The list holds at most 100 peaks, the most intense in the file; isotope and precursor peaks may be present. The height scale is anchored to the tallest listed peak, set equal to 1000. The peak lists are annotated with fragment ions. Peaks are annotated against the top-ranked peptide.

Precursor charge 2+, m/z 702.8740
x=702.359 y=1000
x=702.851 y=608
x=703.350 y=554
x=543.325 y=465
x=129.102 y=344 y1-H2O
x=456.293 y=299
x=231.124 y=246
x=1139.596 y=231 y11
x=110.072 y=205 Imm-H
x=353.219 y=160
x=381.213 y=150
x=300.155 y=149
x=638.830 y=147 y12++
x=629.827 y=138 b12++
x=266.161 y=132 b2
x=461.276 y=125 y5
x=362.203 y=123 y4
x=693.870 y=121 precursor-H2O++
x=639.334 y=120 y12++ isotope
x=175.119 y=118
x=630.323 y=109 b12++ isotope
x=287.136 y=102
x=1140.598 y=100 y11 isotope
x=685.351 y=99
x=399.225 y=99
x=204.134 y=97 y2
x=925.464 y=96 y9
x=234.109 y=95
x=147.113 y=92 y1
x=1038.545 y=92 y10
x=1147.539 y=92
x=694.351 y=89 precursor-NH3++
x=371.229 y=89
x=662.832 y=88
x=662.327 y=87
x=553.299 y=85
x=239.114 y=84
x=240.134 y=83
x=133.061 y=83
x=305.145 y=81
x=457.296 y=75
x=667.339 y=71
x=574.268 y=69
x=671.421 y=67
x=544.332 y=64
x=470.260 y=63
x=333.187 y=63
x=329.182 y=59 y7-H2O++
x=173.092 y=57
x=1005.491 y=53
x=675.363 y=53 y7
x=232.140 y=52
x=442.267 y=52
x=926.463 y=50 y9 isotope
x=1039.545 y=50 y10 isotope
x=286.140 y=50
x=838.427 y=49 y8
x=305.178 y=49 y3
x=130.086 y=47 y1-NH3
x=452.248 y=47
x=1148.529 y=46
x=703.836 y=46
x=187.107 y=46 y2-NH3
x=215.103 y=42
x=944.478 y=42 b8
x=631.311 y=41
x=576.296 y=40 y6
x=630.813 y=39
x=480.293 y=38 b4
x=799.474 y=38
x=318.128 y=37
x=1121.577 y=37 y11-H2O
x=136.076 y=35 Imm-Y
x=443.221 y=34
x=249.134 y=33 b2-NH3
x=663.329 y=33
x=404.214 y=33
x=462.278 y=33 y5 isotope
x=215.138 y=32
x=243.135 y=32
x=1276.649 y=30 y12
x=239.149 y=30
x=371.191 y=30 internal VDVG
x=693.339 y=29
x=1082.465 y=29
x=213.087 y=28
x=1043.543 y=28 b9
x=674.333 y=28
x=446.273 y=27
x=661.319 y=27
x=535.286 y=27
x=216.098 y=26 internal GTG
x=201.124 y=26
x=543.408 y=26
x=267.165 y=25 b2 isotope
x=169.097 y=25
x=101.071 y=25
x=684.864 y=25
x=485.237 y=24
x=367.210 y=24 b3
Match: KHTLSYVDVGTGK (90%)
Modifications: none
Chemical formula: C62H101N17O20
Theoretical neutral mass: 1403.7409 Da
Error: -5.3 ppm
Share of listed intensity explained: 33%
Protein: Succinate dehydrogenase [ubiquinone] flavoprotein subunit, mitochondrial (SDHA, P31040)
Protein's organism: Homo sapiens
Order taken from the database: none

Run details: The study's record names Homo sapiens and Mus musculus. The proteins underwent trypsin digestion. The instrument in this experiment was Q Exactive.